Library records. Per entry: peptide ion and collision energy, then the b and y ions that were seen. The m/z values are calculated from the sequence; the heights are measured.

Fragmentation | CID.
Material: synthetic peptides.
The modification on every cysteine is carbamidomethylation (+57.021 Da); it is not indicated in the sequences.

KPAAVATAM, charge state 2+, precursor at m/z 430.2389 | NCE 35
* (150.058,481) [y1]
* (221.095,373) [y2]
* (226.155,56) [b2]
* (234.152,2) [b5++]
* (297.192,35) [b3]
* (320.195,74) [b7++]
* (322.143,117) [y3]
* (355.713,424) [b8++]
* (368.229,159) [b4]
* (393.180,388) [y4]
* (467.298,513) [b5]
* (492.249,134) [y5]
* (538.335,217) [b6]
* (563.286,177) [y6]
* (634.323,43) [y7]
* (639.382,595) [b7]
* (710.420,999) [b8]
* (731.376,12) [y8]

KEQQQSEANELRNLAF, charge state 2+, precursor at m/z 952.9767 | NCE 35
* (350.207,7) [y3]
* (386.203,18) [b3]
* (464.250,2) [y4]
* (465.220,2) [b8++]
* (488.764,1) [y8++]
* (514.262,31) [b4]
* (522.241,2) [b9++]
* (524.283,5) [y9++]
* (588.804,3) [y10++]
* (620.352,156) [y5]
* (632.320,13) [y11++]
* (642.321,42) [b5]
* (643.305,16) [b11++]
* (696.349,17) [y12++]
* (721.355,81) [b12++]
* (729.353,31) [b6]
* (733.436,286) [y6]
* (760.379,12) [y13++]
* (778.377,138) [b13++]
* (824.408,16) [y14++]
* (834.919,451) [b14++]
* (858.395,89) [b7]
* (862.478,198) [y7]
* (870.437,999) [b15++]
* (888.929,19) [y15++]
* (929.432,56) [b8]
* (976.521,149) [y8]
* (1043.475,50) [b9]
* (1047.558,259) [y9]
* (1172.518,126) [b10]
* (1176.601,106) [y10]
* (1263.633,311) [y11]
* (1285.602,67) [b11]
* (1391.691,103) [y12]
* (1441.703,32) [b12]
* (1519.750,62) [y13]
* (1555.746,6) [b13]
* (1647.808,35) [y14]
* (1668.830,1) [b14]
* (1739.867,1) [b15]
* (1776.851,34) [y15]

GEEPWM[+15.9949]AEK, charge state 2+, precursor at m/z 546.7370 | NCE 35
* (187.071,217) [b2]
* (276.155,17) [y2]
* (316.114,166) [b3]
* (340.657,10) [y5++]
* (347.193,67) [y3]
* (389.184,91) [y6++]
* (413.167,6) [b4]
* (453.705,228) [y7++]
* (494.228,37) [y4]
* (518.226,10) [y8++]
* (599.246,12) [b5]
* (680.307,31) [y5]
* (746.281,45) [b6]
* (777.360,999) [y6]
* (817.319,22) [b7]
* (906.403,232) [y7]
* (946.361,101) [b8]

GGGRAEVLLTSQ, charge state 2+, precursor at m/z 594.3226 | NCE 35
* (234.108,242) [y2]
* (314.164,1) [b7++]
* (328.173,12) [b4]
* (335.156,342) [y3]
* (370.706,6) [b8++]
* (399.210,11) [b5]
* (427.248,33) [b9++]
* (448.240,280) [y4]
* (477.772,89) [b10++]
* (521.288,85) [b11++]
* (528.253,93) [b6]
* (537.301,21) [y10++]
* (561.324,294) [y5]
* (565.812,75) [y11++]
* (627.321,302) [b7]
* (660.393,52) [y6]
* (740.405,467) [b8]
* (789.435,7) [y7]
* (853.489,999) [b9]
* (860.472,9) [y8]
* (954.537,546) [b10]
* (1016.573,3) [y9]
* (1041.569,312) [b11]
* (1073.595,1) [y10]

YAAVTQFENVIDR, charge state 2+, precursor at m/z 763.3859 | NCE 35
* (235.108,109) [b2]
* (290.146,133) [y2]
* (306.145,228) [b3]
* (373.196,4) [y6++]
* (403.230,204) [y3]
* (405.213,159) [b4]
* (502.298,98) [y4]
* (506.261,64) [b5]
* (510.759,13) [y8++]
* (561.283,53) [y9++]
* (610.817,28) [y10++]
* (616.341,326) [y5]
* (634.320,139) [b6]
* (646.336,194) [y11++]
* (681.854,42) [y12++]
* (745.384,383) [y6]
* (781.388,67) [b7]
* (892.452,579) [y7]
* (910.430,79) [b8]
* (1020.511,334) [y8]
* (1024.473,37) [b9]
* (1121.559,999) [y9]
* (1123.542,350) [b10]
* (1220.627,155) [y10]
* (1236.626,96) [b11]
* (1291.664,65) [y11]
* (1351.653,40) [b12]
* (1362.701,4) [y12]

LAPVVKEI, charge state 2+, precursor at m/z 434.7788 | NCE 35
* (132.102,2) [y1]
* (185.128,56) [b2]
* (261.145,6) [y2]
* (282.181,2) [b3]
* (294.192,1) [y5++]
* (304.710,1) [b6++]
* (342.718,999) [y6++]
* (369.231,5) [b7++]
* (378.237,7) [y7++]
* (381.250,5) [b4]
* (389.239,5) [y3]
* (480.318,8) [b5]
* (488.308,16) [y4]
* (587.376,7) [y5]
* (608.413,7) [b6]
* (684.429,176) [y6]
* (737.456,13) [b7]
* (755.466,2) [y7]